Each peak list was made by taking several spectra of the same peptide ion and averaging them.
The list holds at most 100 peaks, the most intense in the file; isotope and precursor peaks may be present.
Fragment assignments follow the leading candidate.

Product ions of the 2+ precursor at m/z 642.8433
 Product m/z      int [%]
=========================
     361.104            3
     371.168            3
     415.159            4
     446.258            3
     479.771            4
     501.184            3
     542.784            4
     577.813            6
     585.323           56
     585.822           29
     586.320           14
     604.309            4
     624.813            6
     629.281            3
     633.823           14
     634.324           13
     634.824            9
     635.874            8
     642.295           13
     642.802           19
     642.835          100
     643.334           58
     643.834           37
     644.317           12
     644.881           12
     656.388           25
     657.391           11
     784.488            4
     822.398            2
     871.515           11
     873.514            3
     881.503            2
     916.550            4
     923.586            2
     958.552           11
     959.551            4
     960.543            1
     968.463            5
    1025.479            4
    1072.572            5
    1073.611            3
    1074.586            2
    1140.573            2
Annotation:
precursor++	642.835
precursor++ M+1	643.334
y11++	585.323
precursor++ M+2	643.834
y11++ M+1	585.822
y6	656.388
y11++ M+2	586.320
precursor-H2O++	633.823
precursor-H2O++ M+1	634.324
y6 M+1	657.391
y9	958.552
y8	871.515
precursor-H2O++ M+2	634.824
y10	1072.572
b9	968.463
y7	784.488
b10	1025.479
y9++	479.771
y9 M+1	959.551
y4	446.258
b5	501.184
b6	629.281
b8-NH3	822.398
y9 M+2	960.543
Likeliest peptide: DPNSSKPLEGLK (confidence 99%)
Formula: C55H93N15O20 | Bonds covered: 9 of 11 | Order taken from the database: P7-L8, L11-K12

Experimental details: Sample organism: Zea mays. Ions fragmented via CID.